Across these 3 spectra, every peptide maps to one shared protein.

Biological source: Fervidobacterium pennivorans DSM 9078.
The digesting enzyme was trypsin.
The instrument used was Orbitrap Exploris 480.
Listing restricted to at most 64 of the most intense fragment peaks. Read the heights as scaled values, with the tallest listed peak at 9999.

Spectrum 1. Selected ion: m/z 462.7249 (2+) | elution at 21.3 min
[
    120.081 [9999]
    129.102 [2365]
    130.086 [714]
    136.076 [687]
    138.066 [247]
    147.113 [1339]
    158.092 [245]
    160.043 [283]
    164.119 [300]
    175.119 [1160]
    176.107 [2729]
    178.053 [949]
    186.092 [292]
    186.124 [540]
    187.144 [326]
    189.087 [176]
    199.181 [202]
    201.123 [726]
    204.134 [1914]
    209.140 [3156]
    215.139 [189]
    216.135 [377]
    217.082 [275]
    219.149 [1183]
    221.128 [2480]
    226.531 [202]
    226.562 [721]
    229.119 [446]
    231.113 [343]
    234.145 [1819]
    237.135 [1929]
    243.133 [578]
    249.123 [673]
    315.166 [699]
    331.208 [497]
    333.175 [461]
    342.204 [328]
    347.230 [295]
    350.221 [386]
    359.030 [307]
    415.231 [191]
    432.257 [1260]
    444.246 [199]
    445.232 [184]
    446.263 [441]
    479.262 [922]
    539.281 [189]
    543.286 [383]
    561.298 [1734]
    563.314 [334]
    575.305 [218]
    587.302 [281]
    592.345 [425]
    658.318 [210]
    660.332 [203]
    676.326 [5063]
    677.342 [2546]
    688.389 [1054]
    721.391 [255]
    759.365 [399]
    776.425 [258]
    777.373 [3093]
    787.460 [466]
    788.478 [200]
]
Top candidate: FTDETGVR 99%
Ions assigned:
* 120.08 = immonium F
* 676.33 = y6
* 777.37 = y7
* 221.13 = a2
* 561.30 = y5
* 432.26 = y4
* 175.12 = y1
* 249.12 = b2
* 331.21 = y3
* 759.37 = y7-H2O
* 543.29 = y5-H2O
* 231.11 = b2-H2O
* 217.08 = int. TD
* 158.09 = y1-NH3
* 658.32 = y6-H2O
* 415.23 = y4-NH3
* 189.09 = int. TD-CO

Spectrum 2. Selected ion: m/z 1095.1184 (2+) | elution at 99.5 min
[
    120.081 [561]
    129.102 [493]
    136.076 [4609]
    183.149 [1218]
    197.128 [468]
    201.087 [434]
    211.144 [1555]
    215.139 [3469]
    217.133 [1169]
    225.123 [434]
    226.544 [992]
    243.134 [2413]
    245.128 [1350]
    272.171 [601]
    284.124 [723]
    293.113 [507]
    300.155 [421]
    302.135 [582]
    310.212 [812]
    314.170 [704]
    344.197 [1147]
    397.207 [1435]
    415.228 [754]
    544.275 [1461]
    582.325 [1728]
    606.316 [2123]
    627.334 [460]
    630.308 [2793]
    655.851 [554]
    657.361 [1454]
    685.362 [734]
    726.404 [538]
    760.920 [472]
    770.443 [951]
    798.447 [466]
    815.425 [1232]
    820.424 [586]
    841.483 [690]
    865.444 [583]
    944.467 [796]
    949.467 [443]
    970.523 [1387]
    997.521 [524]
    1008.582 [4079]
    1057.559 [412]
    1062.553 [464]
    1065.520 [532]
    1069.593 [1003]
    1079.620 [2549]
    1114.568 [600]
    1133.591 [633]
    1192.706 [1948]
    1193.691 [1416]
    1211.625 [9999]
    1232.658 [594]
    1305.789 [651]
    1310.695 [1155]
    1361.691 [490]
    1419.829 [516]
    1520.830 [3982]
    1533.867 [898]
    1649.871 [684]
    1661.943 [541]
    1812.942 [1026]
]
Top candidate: DVSILQNNLLAPILGIENPR 99%
Ions assigned:
* 1008.58 = y9
* 1079.62 = y10
* 1192.71 = y11
* 397.21 = b4-H2O
* 1533.87 = y14
* 685.36 = y6
* 284.12 = b3-H2O
* 1305.79 = y12
* 272.17 = y2
* 302.14 = b3
* 1661.94 = y15
* 1419.83 = y13
* 798.45 = y7
* 300.16 = int. GIE

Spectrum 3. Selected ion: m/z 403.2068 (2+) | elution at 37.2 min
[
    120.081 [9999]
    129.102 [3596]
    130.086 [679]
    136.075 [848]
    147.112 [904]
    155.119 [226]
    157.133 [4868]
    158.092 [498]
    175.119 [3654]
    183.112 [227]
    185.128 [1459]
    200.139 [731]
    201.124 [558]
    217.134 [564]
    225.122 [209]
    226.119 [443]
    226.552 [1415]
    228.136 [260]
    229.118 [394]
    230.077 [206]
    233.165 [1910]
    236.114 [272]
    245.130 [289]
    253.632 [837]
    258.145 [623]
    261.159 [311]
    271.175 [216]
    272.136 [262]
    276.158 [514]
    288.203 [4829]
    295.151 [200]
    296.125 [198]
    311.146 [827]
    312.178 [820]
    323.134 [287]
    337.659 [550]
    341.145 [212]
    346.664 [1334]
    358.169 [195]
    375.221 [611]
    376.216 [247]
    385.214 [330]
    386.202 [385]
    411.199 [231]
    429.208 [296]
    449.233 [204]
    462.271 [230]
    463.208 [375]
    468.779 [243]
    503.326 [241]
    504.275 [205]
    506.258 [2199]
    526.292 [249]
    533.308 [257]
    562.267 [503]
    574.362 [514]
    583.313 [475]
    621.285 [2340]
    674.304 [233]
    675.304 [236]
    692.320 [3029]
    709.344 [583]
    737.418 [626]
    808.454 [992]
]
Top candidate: IADGHHR 99%
Ions assigned:
* 157.13 = a2
* 175.12 = y1
* 692.32 = y6
* 621.29 = y5
* 506.26 = y4
* 185.13 = b2
* 346.66 = y6(2+)
* 253.63 = y4(2+)
* 311.15 = y5(2+)
* 312.18 = y2
* 337.66 = y6-H2O(2+)
* 158.09 = y1-NH3
* 674.30 = y6-H2O
* 449.23 = y3
* 295.15 = y2-NH3

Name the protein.
DUF1015 domain-containing protein (Ferpe_0324, H9UAC2).

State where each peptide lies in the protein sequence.
FTDETGVR (172-179), IADGHHR (206-212), DVSILQNNLLAPILGIENPR (322-341).

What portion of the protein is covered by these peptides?
Out of 411 residues, 35; that is 9%.